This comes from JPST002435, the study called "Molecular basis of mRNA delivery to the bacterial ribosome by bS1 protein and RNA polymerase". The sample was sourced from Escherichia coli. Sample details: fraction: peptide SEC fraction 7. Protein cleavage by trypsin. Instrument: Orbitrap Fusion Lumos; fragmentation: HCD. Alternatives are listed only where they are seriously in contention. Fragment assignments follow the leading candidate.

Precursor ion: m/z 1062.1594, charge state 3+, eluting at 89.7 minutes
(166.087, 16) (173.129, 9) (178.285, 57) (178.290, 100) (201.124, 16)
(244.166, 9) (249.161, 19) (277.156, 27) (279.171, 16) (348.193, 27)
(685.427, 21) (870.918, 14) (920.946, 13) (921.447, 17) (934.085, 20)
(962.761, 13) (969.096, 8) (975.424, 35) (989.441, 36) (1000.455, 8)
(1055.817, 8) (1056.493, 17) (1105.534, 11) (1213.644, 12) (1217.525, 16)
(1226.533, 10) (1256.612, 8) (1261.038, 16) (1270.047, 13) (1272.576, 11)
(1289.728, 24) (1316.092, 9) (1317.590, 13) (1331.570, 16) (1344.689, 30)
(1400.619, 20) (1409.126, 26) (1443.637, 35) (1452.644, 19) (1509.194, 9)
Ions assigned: 975.424 is y8, 1217.525 is y11 +GNA, 1331.570 is y12 +N, 989.441 is b8, 1400.619 is b12, 870.918 is b15^2 +INL, 1105.534 is b20^2, 1056.493 is precursor-NH3^3
Match: N(deam)FFDHVDIPAENINLLNGNAPDIDAEC(cam)R (confidence 0.55)
Observed mass: 3183.456 Da